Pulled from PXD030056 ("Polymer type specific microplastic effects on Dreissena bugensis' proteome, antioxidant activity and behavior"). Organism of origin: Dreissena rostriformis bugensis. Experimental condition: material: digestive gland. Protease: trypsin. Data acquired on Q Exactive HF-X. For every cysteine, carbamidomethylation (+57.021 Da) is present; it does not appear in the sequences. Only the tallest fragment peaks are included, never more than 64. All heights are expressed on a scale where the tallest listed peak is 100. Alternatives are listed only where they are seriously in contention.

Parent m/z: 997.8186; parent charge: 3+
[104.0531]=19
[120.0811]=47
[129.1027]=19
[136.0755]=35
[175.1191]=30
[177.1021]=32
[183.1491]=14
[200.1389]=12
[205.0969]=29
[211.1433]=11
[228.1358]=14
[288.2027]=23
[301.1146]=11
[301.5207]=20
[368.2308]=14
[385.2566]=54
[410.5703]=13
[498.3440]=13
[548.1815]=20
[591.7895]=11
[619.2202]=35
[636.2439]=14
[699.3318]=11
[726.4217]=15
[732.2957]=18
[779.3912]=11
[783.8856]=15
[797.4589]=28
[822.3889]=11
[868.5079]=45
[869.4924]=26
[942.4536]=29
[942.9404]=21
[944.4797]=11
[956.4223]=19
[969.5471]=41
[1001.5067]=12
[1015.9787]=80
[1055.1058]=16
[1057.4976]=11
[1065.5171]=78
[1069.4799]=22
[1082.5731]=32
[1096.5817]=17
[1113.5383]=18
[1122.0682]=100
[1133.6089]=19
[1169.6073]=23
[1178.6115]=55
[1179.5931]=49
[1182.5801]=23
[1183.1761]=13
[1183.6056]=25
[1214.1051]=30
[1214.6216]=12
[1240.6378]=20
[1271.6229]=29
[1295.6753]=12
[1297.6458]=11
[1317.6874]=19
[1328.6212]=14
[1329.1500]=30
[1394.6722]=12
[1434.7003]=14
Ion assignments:
  175.1191 y1
  288.2027 y2
  385.2566 y3
  498.3440 y4
  726.4217 y6
  797.4589 y7
  868.5079 y8
  969.5471 y9
  942.4536 y18(2+)
  1015.9787 y19(2+)
  1065.5171 y20(2+)
  1122.0682 y21(2+)
  1178.6115 y22(2+)
  1214.1051 y23(2+)
  205.0969 b2
  636.2439 b6
  368.2308 y3-NH3
  1113.5383 y21-NH3(2+)
  1169.6073 y22-H2O(2+)
  548.1815 b5-NH3
  619.2202 b6-NH3
  732.2957 b7-NH3
  177.1021 a2
  183.1491 int. LP-CO
  200.1389 int. NL-CO
  211.1433 int. LP
  228.1358 int. NL
  301.1146 int. DNA
  104.0531 imm. M
  120.0811 imm. F
  136.0755 imm. Y
Proposed peptide: GFMDNALLVFTTDNGGPSYTAANNLPLR and a sodium ion in place of a proton (+21.982 Da), position not fixed by the fragments
ID confidence: 0.90